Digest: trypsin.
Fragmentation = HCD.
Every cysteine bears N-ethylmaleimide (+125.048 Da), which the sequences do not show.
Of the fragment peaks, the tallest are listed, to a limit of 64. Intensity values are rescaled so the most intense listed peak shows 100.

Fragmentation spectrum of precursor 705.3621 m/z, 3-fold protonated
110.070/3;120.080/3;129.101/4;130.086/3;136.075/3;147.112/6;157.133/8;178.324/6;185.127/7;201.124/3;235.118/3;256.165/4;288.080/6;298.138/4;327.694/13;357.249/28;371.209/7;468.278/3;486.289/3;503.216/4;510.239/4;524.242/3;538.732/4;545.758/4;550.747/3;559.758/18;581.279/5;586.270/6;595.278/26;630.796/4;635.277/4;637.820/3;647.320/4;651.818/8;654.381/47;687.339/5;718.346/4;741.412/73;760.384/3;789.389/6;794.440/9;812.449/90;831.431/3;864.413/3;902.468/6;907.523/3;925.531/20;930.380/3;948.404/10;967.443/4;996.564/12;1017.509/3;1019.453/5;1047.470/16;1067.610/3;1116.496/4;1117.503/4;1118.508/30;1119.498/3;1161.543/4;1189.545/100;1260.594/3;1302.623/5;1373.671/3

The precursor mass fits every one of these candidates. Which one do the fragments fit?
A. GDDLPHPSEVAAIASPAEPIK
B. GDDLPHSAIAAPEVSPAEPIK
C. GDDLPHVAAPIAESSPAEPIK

A, sequence GDDLPHPSEVAAIASPAEPIK. Matched b and y ions: 24 for A, 11 for B and 11 for C.

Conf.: very high
Identified fragments: 1189.545 -> b12, 812.449 -> y8, 741.412 -> y7, 654.381 -> y6, 1118.508 -> b11, 357.249 -> y3, 595.278 -> b12^2+, 925.531 -> y9, 559.758 -> b11^2+, 1047.470 -> b10, 327.694 -> y6^2+, 996.564 -> y10, 948.404 -> b9, 794.440 -> y8-18, 651.818 -> b13^2+, 157.133 -> int(AI-28), 185.127 -> int(AI), 371.209 -> y7^2+, 586.270 -> b12-18^2+, 288.080 -> b3, 147.112 -> y1, 1302.623 -> b13, 687.339 -> b14^2+, 298.138 -> int(PAE), 635.277 -> b6, 1161.543 -> a12, 129.101 -> y1-18, 256.165 -> int(AAI), 550.747 -> b11-18^2+, 1373.671 -> b14, 524.242 -> b10^2+, 907.523 -> y9-18, 110.070 -> immonium H, 486.289 -> y4, 235.118 -> int(PH), 468.278 -> y4-18, 130.086 -> y1-17, 1067.610 -> y11